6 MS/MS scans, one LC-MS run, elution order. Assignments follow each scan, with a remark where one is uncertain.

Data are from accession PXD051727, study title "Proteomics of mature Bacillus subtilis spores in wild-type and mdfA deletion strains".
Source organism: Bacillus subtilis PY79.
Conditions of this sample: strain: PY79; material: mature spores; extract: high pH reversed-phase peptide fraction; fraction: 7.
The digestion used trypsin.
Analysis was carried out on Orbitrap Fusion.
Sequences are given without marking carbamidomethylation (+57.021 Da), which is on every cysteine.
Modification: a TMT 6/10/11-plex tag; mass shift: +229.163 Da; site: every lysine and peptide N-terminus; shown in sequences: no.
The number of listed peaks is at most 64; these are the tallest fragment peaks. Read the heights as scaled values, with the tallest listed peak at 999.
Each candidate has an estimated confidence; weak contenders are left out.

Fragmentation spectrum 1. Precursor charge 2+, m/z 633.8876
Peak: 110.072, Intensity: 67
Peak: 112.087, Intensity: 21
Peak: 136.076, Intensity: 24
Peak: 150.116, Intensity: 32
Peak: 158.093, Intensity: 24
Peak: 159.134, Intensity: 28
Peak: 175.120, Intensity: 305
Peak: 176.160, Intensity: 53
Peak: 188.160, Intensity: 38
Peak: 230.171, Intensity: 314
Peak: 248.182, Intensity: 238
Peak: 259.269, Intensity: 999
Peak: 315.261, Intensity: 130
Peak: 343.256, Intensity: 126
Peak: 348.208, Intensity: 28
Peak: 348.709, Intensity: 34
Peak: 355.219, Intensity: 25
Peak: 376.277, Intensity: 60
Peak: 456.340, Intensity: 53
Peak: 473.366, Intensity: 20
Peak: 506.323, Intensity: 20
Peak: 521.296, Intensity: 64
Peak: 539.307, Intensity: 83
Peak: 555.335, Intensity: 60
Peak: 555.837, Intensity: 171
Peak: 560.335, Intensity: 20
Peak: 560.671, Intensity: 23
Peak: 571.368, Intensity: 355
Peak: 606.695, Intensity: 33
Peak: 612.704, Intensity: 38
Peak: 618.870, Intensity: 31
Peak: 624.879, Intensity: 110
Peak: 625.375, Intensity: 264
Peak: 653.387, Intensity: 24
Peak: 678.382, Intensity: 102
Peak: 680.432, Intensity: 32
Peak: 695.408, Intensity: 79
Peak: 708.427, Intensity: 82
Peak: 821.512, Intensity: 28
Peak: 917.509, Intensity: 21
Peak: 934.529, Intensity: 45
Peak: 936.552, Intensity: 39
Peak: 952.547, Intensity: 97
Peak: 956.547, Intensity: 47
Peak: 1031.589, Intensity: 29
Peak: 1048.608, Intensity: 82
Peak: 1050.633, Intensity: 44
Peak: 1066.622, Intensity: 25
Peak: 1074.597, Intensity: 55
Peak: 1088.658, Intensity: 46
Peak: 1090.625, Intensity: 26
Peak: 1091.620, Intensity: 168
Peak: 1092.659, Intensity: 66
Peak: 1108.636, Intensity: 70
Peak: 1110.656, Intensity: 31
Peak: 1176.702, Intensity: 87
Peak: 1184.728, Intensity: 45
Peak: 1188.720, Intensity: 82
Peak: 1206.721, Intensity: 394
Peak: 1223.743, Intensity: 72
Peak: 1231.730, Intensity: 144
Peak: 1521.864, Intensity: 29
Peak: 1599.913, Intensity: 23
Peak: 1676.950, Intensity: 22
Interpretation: LLDHINRR selected as M+1 (firm, 98%)
Mods: only the fixed ones
Matched intensity: 37%
Protein's organism: Bacillus subtilis
Annotation:
Peak: 110.072, Intensity: 67 <immonium H>
Peak: 112.087, Intensity: 21 <immonium R-NH3>
Peak: 136.076, Intensity: 24 <unknown>
Peak: 150.116, Intensity: 32 <unknown>
Peak: 158.093, Intensity: 24 <y1-NH3>
Peak: 159.134, Intensity: 28 <unknown>
Peak: 175.120, Intensity: 305 <y1>
Peak: 176.160, Intensity: 53 <unknown>
Peak: 188.160, Intensity: 38 <unknown>
Peak: 230.171, Intensity: 314 <intact tag>
Peak: 248.182, Intensity: 238 <unknown>
Peak: 259.269, Intensity: 999 <unknown>
Peak: 315.261, Intensity: 130 <a1>
Peak: 343.256, Intensity: 126 <b1>
Peak: 348.208, Intensity: 28 <y5^2>
Peak: 348.709, Intensity: 34 <y5^2 13C>
Peak: 355.219, Intensity: 25 <unknown>
Peak: 376.277, Intensity: 60 <unknown>
Peak: 456.340, Intensity: 53 <b2>
Peak: 473.366, Intensity: 20 <unknown>
Peak: 506.323, Intensity: 20 <unknown>
Peak: 521.296, Intensity: 64 <HINR internal>
Peak: 539.307, Intensity: 83 <unknown>
Peak: 555.335, Intensity: 60 <unknown>
Peak: 555.837, Intensity: 171 <unknown>
Peak: 560.335, Intensity: 20 <unknown>
Peak: 560.671, Intensity: 23 <unknown>
Peak: 571.368, Intensity: 355 <b3>
Peak: 606.695, Intensity: 33 <unknown>
Peak: 612.704, Intensity: 38 <unknown>
Peak: 618.870, Intensity: 31 <unknown>
Peak: 624.879, Intensity: 110 <precursor-NH3^2>
Peak: 625.375, Intensity: 264 <precursor-NH3^2 13C>
Peak: 653.387, Intensity: 24 <unknown>
Peak: 678.382, Intensity: 102 <y5-NH3>
Peak: 680.432, Intensity: 32 <a4>
Peak: 695.408, Intensity: 79 <y5>
Peak: 708.427, Intensity: 82 <b4>
Peak: 821.512, Intensity: 28 <b5>
Peak: 917.509, Intensity: 21 <unknown>
Peak: 934.529, Intensity: 45 <unknown>
Peak: 936.552, Intensity: 39 <unknown>
Peak: 952.547, Intensity: 97 <unknown>
Peak: 956.547, Intensity: 47 <unknown>
Peak: 1031.589, Intensity: 29 <unknown>
Peak: 1048.608, Intensity: 82 <unknown>
Peak: 1050.633, Intensity: 44 <unknown>
Peak: 1066.622, Intensity: 25 <unknown>
Peak: 1074.597, Intensity: 55 <unknown>
Peak: 1088.658, Intensity: 46 <unknown>
Peak: 1090.625, Intensity: 26 <unknown>
Peak: 1091.620, Intensity: 168 <unknown>
Peak: 1092.659, Intensity: 66 <unknown>
Peak: 1108.636, Intensity: 70 <unknown>
Peak: 1110.656, Intensity: 31 <unknown>
Peak: 1176.702, Intensity: 87 <unknown>
Peak: 1184.728, Intensity: 45 <unknown>
Peak: 1188.720, Intensity: 82 <unknown>
Peak: 1206.721, Intensity: 394 <unknown>
Peak: 1223.743, Intensity: 72 <unknown>
Peak: 1231.730, Intensity: 144 <unknown>
Peak: 1521.864, Intensity: 29 <unknown>
Peak: 1599.913, Intensity: 23 <unknown>
Peak: 1676.950, Intensity: 22 <unknown>

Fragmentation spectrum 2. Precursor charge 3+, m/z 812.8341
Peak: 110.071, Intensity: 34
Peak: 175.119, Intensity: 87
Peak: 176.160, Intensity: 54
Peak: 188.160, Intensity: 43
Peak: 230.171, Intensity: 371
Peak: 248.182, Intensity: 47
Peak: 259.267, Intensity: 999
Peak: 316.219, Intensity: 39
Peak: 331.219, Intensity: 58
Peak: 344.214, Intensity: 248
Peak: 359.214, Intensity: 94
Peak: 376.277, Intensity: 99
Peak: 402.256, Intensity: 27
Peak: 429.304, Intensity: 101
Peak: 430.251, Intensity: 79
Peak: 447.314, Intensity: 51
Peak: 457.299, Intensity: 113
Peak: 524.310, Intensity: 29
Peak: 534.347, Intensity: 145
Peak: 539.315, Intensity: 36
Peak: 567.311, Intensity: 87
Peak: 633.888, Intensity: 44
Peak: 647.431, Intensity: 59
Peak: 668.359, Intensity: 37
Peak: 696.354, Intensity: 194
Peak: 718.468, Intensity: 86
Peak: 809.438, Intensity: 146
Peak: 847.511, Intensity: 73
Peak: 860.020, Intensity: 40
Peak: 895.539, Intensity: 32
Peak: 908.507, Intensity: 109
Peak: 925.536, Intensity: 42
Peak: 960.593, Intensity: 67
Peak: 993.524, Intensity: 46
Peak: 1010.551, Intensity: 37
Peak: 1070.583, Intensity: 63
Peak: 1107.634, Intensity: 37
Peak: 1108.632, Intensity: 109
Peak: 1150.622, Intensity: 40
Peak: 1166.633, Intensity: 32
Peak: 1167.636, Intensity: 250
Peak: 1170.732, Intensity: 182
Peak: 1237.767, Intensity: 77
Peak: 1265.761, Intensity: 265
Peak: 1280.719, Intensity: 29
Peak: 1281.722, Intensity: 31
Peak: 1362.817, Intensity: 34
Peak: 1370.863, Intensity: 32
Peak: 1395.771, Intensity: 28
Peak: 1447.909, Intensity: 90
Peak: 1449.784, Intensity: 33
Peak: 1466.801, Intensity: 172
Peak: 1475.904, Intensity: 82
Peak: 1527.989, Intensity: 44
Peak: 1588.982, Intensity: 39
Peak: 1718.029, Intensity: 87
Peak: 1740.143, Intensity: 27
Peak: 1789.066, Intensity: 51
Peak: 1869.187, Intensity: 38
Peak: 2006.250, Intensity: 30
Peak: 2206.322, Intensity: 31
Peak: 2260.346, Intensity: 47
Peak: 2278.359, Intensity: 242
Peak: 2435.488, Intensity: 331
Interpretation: EAHELVKPILEAISAK selected as M+1 (firm, 99%)
Mods: only the fixed ones
Matched intensity: 52%
Protein's organism: Bacillus subtilis
Annotation:
Peak: 110.071, Intensity: 34 <immonium H>
Peak: 175.119, Intensity: 87 <unknown>
Peak: 176.160, Intensity: 54 <unknown>
Peak: 188.160, Intensity: 43 <unknown>
Peak: 230.171, Intensity: 371 <intact tag>
Peak: 248.182, Intensity: 47 <unknown>
Peak: 259.267, Intensity: 999 <unknown>
Peak: 316.219, Intensity: 39 <unknown>
Peak: 331.219, Intensity: 58 <a1>
Peak: 344.214, Intensity: 248 <unknown>
Peak: 359.214, Intensity: 94 <b1>
Peak: 376.277, Intensity: 99 <y1>
Peak: 402.256, Intensity: 27 <a2>
Peak: 429.304, Intensity: 101 <y2-H2O>
Peak: 430.251, Intensity: 79 <b2>
Peak: 447.314, Intensity: 51 <y2>
Peak: 457.299, Intensity: 113 <unknown>
Peak: 524.310, Intensity: 29 <PILEA internal>
Peak: 534.347, Intensity: 145 <y3>
Peak: 539.315, Intensity: 36 <a3>
Peak: 567.311, Intensity: 87 <b3>
Peak: 633.888, Intensity: 44 <unknown>
Peak: 647.431, Intensity: 59 <y4>
Peak: 668.359, Intensity: 37 <a4>
Peak: 696.354, Intensity: 194 <b4>
Peak: 718.468, Intensity: 86 <y5>
Peak: 809.438, Intensity: 146 <b5>
Peak: 847.511, Intensity: 73 <y6>
Peak: 860.020, Intensity: 40 <unknown>
Peak: 895.539, Intensity: 32 <unknown>
Peak: 908.507, Intensity: 109 <b6>
Peak: 925.536, Intensity: 42 <unknown>
Peak: 960.593, Intensity: 67 <y7>
Peak: 993.524, Intensity: 46 <unknown>
Peak: 1010.551, Intensity: 37 <unknown>
Peak: 1070.583, Intensity: 63 <unknown>
Peak: 1107.634, Intensity: 37 <unknown>
Peak: 1108.632, Intensity: 109 <unknown>
Peak: 1150.622, Intensity: 40 <unknown>
Peak: 1166.633, Intensity: 32 <unknown>
Peak: 1167.636, Intensity: 250 <unknown>
Peak: 1170.732, Intensity: 182 <y9>
Peak: 1237.767, Intensity: 77 <a7>
Peak: 1265.761, Intensity: 265 <b7>
Peak: 1280.719, Intensity: 29 <unknown>
Peak: 1281.722, Intensity: 31 <unknown>
Peak: 1362.817, Intensity: 34 <b8>
Peak: 1370.863, Intensity: 32 <unknown>
Peak: 1395.771, Intensity: 28 <unknown>
Peak: 1447.909, Intensity: 90 <a9>
Peak: 1449.784, Intensity: 33 <unknown>
Peak: 1466.801, Intensity: 172 <unknown>
Peak: 1475.904, Intensity: 82 <b9>
Peak: 1527.989, Intensity: 44 <y10>
Peak: 1588.982, Intensity: 39 <b10>
Peak: 1718.029, Intensity: 87 <b11>
Peak: 1740.143, Intensity: 27 <y12>
Peak: 1789.066, Intensity: 51 <b12>
Peak: 1869.187, Intensity: 38 <y13>
Peak: 2006.250, Intensity: 30 <y14>
Peak: 2206.322, Intensity: 31 <unknown>
Peak: 2260.346, Intensity: 47 <unknown>
Peak: 2278.359, Intensity: 242 <unknown>
Peak: 2435.488, Intensity: 331 <precursor>

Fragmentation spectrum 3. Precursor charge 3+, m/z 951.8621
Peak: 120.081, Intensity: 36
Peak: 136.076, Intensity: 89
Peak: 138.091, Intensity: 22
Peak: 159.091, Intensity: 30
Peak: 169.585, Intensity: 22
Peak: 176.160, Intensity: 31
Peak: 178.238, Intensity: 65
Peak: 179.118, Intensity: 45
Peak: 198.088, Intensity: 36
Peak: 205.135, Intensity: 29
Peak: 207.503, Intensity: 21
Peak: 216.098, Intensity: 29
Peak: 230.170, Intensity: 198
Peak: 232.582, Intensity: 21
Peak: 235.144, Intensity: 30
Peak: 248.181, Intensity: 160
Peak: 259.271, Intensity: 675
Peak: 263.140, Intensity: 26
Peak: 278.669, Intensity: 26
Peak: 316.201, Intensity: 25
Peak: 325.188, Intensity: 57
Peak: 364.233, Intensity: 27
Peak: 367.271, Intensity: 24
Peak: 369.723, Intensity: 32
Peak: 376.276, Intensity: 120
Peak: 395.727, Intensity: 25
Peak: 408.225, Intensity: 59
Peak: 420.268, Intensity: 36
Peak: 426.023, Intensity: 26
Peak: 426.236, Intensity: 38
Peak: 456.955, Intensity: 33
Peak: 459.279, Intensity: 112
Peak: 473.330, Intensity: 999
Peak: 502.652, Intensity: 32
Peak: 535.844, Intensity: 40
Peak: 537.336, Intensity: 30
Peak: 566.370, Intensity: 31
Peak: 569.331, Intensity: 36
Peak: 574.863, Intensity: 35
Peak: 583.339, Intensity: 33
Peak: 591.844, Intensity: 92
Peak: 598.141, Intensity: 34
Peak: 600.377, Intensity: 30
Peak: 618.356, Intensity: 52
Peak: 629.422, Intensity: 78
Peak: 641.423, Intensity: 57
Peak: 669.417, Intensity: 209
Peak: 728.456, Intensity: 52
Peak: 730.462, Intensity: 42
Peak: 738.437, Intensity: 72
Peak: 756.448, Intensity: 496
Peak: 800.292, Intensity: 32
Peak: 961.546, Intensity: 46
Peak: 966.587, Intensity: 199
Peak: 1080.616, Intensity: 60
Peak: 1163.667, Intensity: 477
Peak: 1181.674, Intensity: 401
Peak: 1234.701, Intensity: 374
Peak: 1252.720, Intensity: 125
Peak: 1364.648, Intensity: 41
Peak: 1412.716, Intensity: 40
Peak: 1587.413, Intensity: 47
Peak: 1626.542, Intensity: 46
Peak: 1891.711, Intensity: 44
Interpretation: TQPLSPLNTAYVIYTSGSTGVPK selected as M+1 (firm, 99%)
Mods: only the fixed ones
Matched intensity: 67%
Protein's organism: Bacillus subtilis
Annotation:
Peak: 120.081, Intensity: 36 <unknown>
Peak: 136.076, Intensity: 89 <immonium Y>
Peak: 138.091, Intensity: 22 <unknown>
Peak: 159.091, Intensity: 30 <unknown>
Peak: 169.585, Intensity: 22 <unknown>
Peak: 176.160, Intensity: 31 <unknown>
Peak: 178.238, Intensity: 65 <unknown>
Peak: 179.118, Intensity: 45 <unknown>
Peak: 198.088, Intensity: 36 <NT-H2O internal>
Peak: 205.135, Intensity: 29 <unknown>
Peak: 207.503, Intensity: 21 <unknown>
Peak: 216.098, Intensity: 29 <NT internal>
Peak: 230.170, Intensity: 198 <intact tag>
Peak: 232.582, Intensity: 21 <unknown>
Peak: 235.144, Intensity: 30 <YV-CO internal>
Peak: 248.181, Intensity: 160 <unknown>
Peak: 259.271, Intensity: 675 <unknown>
Peak: 263.140, Intensity: 26 <YV internal>
Peak: 278.669, Intensity: 26 <unknown>
Peak: 316.201, Intensity: 25 <unknown>
Peak: 325.188, Intensity: 57 <PLN internal>
Peak: 364.233, Intensity: 27 <unknown>
Peak: 367.271, Intensity: 24 <unknown>
Peak: 369.723, Intensity: 32 <unknown>
Peak: 376.276, Intensity: 120 <y1>
Peak: 395.727, Intensity: 25 <unknown>
Peak: 408.225, Intensity: 59 <unknown>
Peak: 420.268, Intensity: 36 <unknown>
Peak: 426.023, Intensity: 26 <unknown>
Peak: 426.236, Intensity: 38 <QPLS internal>
Peak: 456.955, Intensity: 33 <unknown>
Peak: 459.279, Intensity: 112 <b2>
Peak: 473.330, Intensity: 999 <y2>
Peak: 502.652, Intensity: 32 <unknown>
Peak: 535.844, Intensity: 40 <unknown>
Peak: 537.336, Intensity: 30 <unknown>
Peak: 566.370, Intensity: 31 <unknown>
Peak: 569.331, Intensity: 36 <unknown>
Peak: 574.863, Intensity: 35 <unknown>
Peak: 583.339, Intensity: 33 <unknown>
Peak: 591.844, Intensity: 92 <unknown>
Peak: 598.141, Intensity: 34 <unknown>
Peak: 600.377, Intensity: 30 <unknown>
Peak: 618.356, Intensity: 52 <unknown>
Peak: 629.422, Intensity: 78 <y4>
Peak: 641.423, Intensity: 57 <a4>
Peak: 669.417, Intensity: 209 <b4>
Peak: 728.456, Intensity: 52 <a5>
Peak: 730.462, Intensity: 42 <y5>
Peak: 738.437, Intensity: 72 <b5-H2O>
Peak: 756.448, Intensity: 496 <b5>
Peak: 800.292, Intensity: 32 <unknown>
Peak: 961.546, Intensity: 46 <y8>
Peak: 966.587, Intensity: 199 <b7>
Peak: 1080.616, Intensity: 60 <b8>
Peak: 1163.667, Intensity: 477 <b9-H2O>
Peak: 1181.674, Intensity: 401 <b9>
Peak: 1234.701, Intensity: 374 <b10-H2O>
Peak: 1252.720, Intensity: 125 <b10>
Peak: 1364.648, Intensity: 41 <unknown>
Peak: 1412.716, Intensity: 40 <unknown>
Peak: 1587.413, Intensity: 47 <unknown>
Peak: 1626.542, Intensity: 46 <unknown>
Peak: 1891.711, Intensity: 44 <unknown>

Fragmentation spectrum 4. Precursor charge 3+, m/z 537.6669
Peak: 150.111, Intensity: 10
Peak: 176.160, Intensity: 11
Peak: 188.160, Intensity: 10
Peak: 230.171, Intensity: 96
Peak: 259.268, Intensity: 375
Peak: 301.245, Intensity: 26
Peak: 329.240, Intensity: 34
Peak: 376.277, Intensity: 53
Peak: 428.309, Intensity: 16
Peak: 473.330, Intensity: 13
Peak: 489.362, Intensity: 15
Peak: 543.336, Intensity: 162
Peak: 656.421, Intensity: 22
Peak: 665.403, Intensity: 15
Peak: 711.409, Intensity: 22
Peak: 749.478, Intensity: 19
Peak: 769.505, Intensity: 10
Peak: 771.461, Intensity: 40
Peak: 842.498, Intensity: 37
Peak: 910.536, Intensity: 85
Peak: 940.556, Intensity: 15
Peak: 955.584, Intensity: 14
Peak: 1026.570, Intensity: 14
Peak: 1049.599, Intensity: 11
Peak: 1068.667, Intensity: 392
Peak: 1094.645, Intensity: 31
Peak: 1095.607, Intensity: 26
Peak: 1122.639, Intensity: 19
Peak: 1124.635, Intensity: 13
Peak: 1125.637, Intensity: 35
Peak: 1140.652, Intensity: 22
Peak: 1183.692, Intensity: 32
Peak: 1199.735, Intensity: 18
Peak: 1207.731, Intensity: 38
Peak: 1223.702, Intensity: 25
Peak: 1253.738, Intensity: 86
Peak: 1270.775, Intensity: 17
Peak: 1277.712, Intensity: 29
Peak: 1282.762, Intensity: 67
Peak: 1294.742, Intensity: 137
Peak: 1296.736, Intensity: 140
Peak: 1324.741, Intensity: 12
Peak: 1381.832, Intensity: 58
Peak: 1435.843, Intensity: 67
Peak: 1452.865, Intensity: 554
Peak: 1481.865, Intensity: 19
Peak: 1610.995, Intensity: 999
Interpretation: no reliable match

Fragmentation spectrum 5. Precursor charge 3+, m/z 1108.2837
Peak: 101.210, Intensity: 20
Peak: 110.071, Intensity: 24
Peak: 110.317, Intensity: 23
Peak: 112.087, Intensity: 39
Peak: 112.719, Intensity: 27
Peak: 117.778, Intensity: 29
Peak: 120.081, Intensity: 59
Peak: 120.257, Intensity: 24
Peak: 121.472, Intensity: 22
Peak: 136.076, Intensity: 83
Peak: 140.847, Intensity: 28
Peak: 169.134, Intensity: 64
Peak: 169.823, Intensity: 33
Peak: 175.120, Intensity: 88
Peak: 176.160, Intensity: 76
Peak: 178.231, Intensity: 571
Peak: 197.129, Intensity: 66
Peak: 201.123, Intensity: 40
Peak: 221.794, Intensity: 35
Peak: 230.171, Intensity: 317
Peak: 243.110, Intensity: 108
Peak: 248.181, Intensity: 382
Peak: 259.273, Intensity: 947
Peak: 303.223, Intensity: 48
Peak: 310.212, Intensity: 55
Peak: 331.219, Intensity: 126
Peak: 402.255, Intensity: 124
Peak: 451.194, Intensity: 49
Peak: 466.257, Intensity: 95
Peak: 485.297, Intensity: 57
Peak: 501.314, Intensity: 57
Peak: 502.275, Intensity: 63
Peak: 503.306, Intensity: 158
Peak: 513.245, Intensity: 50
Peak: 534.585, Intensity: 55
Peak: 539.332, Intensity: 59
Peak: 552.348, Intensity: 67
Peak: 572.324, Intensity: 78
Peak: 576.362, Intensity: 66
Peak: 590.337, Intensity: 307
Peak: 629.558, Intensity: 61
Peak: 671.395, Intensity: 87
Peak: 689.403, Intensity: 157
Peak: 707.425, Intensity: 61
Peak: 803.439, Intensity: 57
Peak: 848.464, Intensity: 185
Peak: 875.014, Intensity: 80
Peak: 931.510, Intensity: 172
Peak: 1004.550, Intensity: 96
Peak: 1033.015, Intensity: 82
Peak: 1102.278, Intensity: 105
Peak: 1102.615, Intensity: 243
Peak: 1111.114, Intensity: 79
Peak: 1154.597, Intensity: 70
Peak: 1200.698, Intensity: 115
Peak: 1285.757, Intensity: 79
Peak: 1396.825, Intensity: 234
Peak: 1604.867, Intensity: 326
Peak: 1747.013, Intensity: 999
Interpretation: TATSVNQAVSIASDIGYPVLVRPSYVLGGR selected as M+3 (good, 90%)
Mods: only the fixed ones
Matched intensity: 29%
Protein's organism: Bacillus subtilis
Annotation:
Peak: 101.210, Intensity: 20 <unknown>
Peak: 110.071, Intensity: 24 <unknown>
Peak: 110.317, Intensity: 23 <unknown>
Peak: 112.087, Intensity: 39 <immonium R-NH3>
Peak: 112.719, Intensity: 27 <unknown>
Peak: 117.778, Intensity: 29 <unknown>
Peak: 120.081, Intensity: 59 <unknown>
Peak: 120.257, Intensity: 24 <unknown>
Peak: 121.472, Intensity: 22 <unknown>
Peak: 136.076, Intensity: 83 <immonium Y>
Peak: 140.847, Intensity: 28 <unknown>
Peak: 169.134, Intensity: 64 <unknown>
Peak: 169.823, Intensity: 33 <unknown>
Peak: 175.120, Intensity: 88 <y1>
Peak: 176.160, Intensity: 76 <unknown>
Peak: 178.231, Intensity: 571 <unknown>
Peak: 197.129, Intensity: 66 <unknown>
Peak: 201.123, Intensity: 40 <unknown>
Peak: 221.794, Intensity: 35 <unknown>
Peak: 230.171, Intensity: 317 <intact tag>
Peak: 243.110, Intensity: 108 <unknown>
Peak: 248.181, Intensity: 382 <unknown>
Peak: 259.273, Intensity: 947 <unknown>
Peak: 303.223, Intensity: 48 <a1>
Peak: 310.212, Intensity: 55 <PVL internal>
Peak: 331.219, Intensity: 126 <b1>
Peak: 402.255, Intensity: 124 <b2>
Peak: 451.194, Intensity: 49 <unknown>
Peak: 466.257, Intensity: 95 <unknown>
Peak: 485.297, Intensity: 57 <b3-H2O>
Peak: 501.314, Intensity: 57 <y5>
Peak: 502.275, Intensity: 63 <unknown>
Peak: 503.306, Intensity: 158 <b3>
Peak: 513.245, Intensity: 50 <unknown>
Peak: 534.585, Intensity: 55 <unknown>
Peak: 539.332, Intensity: 59 <unknown>
Peak: 552.348, Intensity: 67 <unknown>
Peak: 572.324, Intensity: 78 <b4-H2O>
Peak: 576.362, Intensity: 66 <unknown>
Peak: 590.337, Intensity: 307 <b4>
Peak: 629.558, Intensity: 61 <unknown>
Peak: 671.395, Intensity: 87 <b5-H2O>
Peak: 689.403, Intensity: 157 <b5>
Peak: 707.425, Intensity: 61 <unknown>
Peak: 803.439, Intensity: 57 <b6>
Peak: 848.464, Intensity: 185 <y8>
Peak: 875.014, Intensity: 80 <unknown>
Peak: 931.510, Intensity: 172 <b7>
Peak: 1004.550, Intensity: 96 <y9>
Peak: 1033.015, Intensity: 82 <unknown>
Peak: 1102.278, Intensity: 105 <unknown>
Peak: 1102.615, Intensity: 243 <unknown>
Peak: 1111.114, Intensity: 79 <unknown>
Peak: 1154.597, Intensity: 70 <unknown>
Peak: 1200.698, Intensity: 115 <unknown>
Peak: 1285.757, Intensity: 79 <unknown>
Peak: 1396.825, Intensity: 234 <unknown>
Peak: 1604.867, Intensity: 326 <unknown>
Peak: 1747.013, Intensity: 999 <unknown>

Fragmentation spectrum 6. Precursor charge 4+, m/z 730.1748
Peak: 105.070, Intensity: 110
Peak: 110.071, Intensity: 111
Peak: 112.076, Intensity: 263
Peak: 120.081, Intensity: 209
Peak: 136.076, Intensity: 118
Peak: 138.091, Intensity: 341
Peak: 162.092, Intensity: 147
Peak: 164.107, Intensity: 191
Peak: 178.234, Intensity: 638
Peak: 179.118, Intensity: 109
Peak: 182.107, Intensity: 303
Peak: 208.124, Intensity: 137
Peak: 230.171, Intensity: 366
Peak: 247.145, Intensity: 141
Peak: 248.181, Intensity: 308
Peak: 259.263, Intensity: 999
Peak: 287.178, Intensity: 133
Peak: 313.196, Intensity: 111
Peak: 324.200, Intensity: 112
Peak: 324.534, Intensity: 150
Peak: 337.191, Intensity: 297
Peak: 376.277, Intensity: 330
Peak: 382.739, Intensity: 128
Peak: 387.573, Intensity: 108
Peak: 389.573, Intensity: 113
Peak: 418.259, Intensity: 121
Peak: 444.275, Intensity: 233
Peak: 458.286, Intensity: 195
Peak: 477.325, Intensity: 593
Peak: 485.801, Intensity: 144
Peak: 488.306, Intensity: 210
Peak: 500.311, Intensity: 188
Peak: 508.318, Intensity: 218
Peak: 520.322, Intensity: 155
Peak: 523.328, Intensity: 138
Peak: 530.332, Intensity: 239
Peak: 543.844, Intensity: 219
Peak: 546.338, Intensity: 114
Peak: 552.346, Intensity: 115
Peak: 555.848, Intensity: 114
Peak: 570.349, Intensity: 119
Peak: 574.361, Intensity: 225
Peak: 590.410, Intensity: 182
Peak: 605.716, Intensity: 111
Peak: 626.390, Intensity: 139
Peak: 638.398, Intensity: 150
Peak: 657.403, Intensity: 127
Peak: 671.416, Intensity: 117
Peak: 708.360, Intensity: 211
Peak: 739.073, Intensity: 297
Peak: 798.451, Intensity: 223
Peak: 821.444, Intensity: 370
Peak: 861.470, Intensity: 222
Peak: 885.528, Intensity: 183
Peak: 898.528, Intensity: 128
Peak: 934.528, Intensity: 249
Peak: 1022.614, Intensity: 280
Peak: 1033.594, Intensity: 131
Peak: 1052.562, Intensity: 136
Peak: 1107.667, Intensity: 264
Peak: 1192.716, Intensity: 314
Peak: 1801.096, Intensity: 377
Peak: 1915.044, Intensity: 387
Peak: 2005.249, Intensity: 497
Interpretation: WYELIVEHKEELADLITK selected as M+1 (good, 90%)
Mods: only the fixed ones
Matched intensity: 21%
Protein's organism: Bacillus subtilis
Annotation:
Peak: 105.070, Intensity: 110 <unknown>
Peak: 110.071, Intensity: 111 <immonium H>
Peak: 112.076, Intensity: 263 <unknown>
Peak: 120.081, Intensity: 209 <unknown>
Peak: 136.076, Intensity: 118 <immonium Y>
Peak: 138.091, Intensity: 341 <unknown>
Peak: 162.092, Intensity: 147 <unknown>
Peak: 164.107, Intensity: 191 <unknown>
Peak: 178.234, Intensity: 638 <unknown>
Peak: 179.118, Intensity: 109 <unknown>
Peak: 182.107, Intensity: 303 <unknown>
Peak: 208.124, Intensity: 137 <unknown>
Peak: 230.171, Intensity: 366 <intact tag>
Peak: 247.145, Intensity: 141 <unknown>
Peak: 248.181, Intensity: 308 <unknown>
Peak: 259.263, Intensity: 999 <unknown>
Peak: 287.178, Intensity: 133 <unknown>
Peak: 313.196, Intensity: 111 <unknown>
Peak: 324.200, Intensity: 112 <unknown>
Peak: 324.534, Intensity: 150 <unknown>
Peak: 337.191, Intensity: 297 <unknown>
Peak: 376.277, Intensity: 330 <y1>
Peak: 382.739, Intensity: 128 <unknown>
Peak: 387.573, Intensity: 108 <unknown>
Peak: 389.573, Intensity: 113 <unknown>
Peak: 418.259, Intensity: 121 <unknown>
Peak: 444.275, Intensity: 233 <unknown>
Peak: 458.286, Intensity: 195 <unknown>
Peak: 477.325, Intensity: 593 <y2>
Peak: 485.801, Intensity: 144 <unknown>
Peak: 488.306, Intensity: 210 <unknown>
Peak: 500.311, Intensity: 188 <unknown>
Peak: 508.318, Intensity: 218 <unknown>
Peak: 520.322, Intensity: 155 <unknown>
Peak: 523.328, Intensity: 138 <unknown>
Peak: 530.332, Intensity: 239 <unknown>
Peak: 543.844, Intensity: 219 <unknown>
Peak: 546.338, Intensity: 114 <unknown>
Peak: 552.346, Intensity: 115 <unknown>
Peak: 555.848, Intensity: 114 <unknown>
Peak: 570.349, Intensity: 119 <unknown>
Peak: 574.361, Intensity: 225 <unknown>
Peak: 590.410, Intensity: 182 <y3>
Peak: 605.716, Intensity: 111 <unknown>
Peak: 626.390, Intensity: 139 <unknown>
Peak: 638.398, Intensity: 150 <unknown>
Peak: 657.403, Intensity: 127 <unknown>
Peak: 671.416, Intensity: 117 <unknown>
Peak: 708.360, Intensity: 211 <b3>
Peak: 739.073, Intensity: 297 <unknown>
Peak: 798.451, Intensity: 223 <unknown>
Peak: 821.444, Intensity: 370 <b4>
Peak: 861.470, Intensity: 222 <unknown>
Peak: 885.528, Intensity: 183 <unknown>
Peak: 898.528, Intensity: 128 <unknown>
Peak: 934.528, Intensity: 249 <b5>
Peak: 1022.614, Intensity: 280 <unknown>
Peak: 1033.594, Intensity: 131 <b6>
Peak: 1052.562, Intensity: 136 <unknown>
Peak: 1107.667, Intensity: 264 <unknown>
Peak: 1192.716, Intensity: 314 <unknown>
Peak: 1801.096, Intensity: 377 <unknown>
Peak: 1915.044, Intensity: 387 <b11>
Peak: 2005.249, Intensity: 497 <unknown>